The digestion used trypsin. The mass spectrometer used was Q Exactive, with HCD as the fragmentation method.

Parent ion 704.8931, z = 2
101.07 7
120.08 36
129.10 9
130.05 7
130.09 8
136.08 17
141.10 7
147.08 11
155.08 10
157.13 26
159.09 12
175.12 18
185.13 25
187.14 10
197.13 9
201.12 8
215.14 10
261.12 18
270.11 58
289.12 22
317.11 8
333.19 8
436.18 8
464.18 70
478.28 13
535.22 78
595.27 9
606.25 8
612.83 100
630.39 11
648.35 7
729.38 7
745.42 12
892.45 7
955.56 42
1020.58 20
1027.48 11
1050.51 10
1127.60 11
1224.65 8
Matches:
- LAPGDPIDALLGTR - 99%
Molecular formula: C62H105N17O20
Theoretical neutral mass: 1407.7722 Da
Error: -0.4 ppm
Matched intensity: 45%
Neutral mass: 1407.772 Da
Order taken from the database: G4-D5, P6-I7, A9-L11, G12-T13
Peak labels:
157.13 → a2
175.12 → y1
185.13 → b2
270.11 → PGD internal
333.19 → y3
478.28 → y9^2
595.27 → PGDPID internal
612.83 → y12^2
630.39 → y6
648.35 → y13^2
745.42 → y7
955.56 → y9
1127.60 → y11
1224.65 → y12